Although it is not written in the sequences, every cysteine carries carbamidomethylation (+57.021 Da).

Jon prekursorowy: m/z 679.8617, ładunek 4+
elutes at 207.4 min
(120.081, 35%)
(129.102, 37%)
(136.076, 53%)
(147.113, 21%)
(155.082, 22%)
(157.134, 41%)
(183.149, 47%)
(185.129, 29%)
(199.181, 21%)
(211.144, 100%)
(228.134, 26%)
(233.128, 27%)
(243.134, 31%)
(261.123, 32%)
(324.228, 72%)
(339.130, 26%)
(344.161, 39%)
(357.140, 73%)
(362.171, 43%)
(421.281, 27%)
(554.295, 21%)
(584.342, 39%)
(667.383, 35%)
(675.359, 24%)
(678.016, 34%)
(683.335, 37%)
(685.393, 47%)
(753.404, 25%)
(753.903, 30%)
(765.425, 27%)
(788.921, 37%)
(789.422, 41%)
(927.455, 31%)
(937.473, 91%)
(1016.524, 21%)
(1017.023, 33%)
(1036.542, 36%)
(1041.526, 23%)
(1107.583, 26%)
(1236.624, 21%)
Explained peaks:
147.113 y1 +K
765.425 y7
937.473 y9 +GD
1036.542 y10 +V
1107.583 y11 +A
554.295 y11 2+
1236.624 y12 +E
675.359 y13 2+ +I
753.404 y15 2+ +GV
788.921 y16 2+ +A
1016.524 y21 2+
678.016 y21 3+
211.144 b2 +PL
324.228 b3 +L
421.281 b4 +P
584.342 b5 +Y
685.393 b6 +T
1041.526 b10
129.102 y1-H2O
667.383 b6-H2O
183.149 a2
155.082 int. PG
228.134 int. VAG
233.128 int. PY-CO
243.134 int. IE
261.123 int. PY
344.161 int. PYT-H2O
357.140 int. PGSD
362.171 int. PYT
120.081 Imm-F
136.076 Imm-Y
753.903 y15 2+ isotope
789.422 y16 2+ isotope
1017.023 y21 2+ isotope
Matches:
1) PLLPYTPGSDVAGVIEAVGDNASAFKK: 99%
Modified residues: none | Theoretical neutral mass: 2715.4119 Da | Error: +2.1 ppm | Cleavages seen: 15 of 26 | Protein's organism: Homo sapiens | Neutral mass: 2715.418 Da

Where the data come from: Source organism: Homo sapiens. Sample details: method: Q Exactive, LC-MS/MS. The digesting enzyme was trypsin. Fragmentation was done with HCD.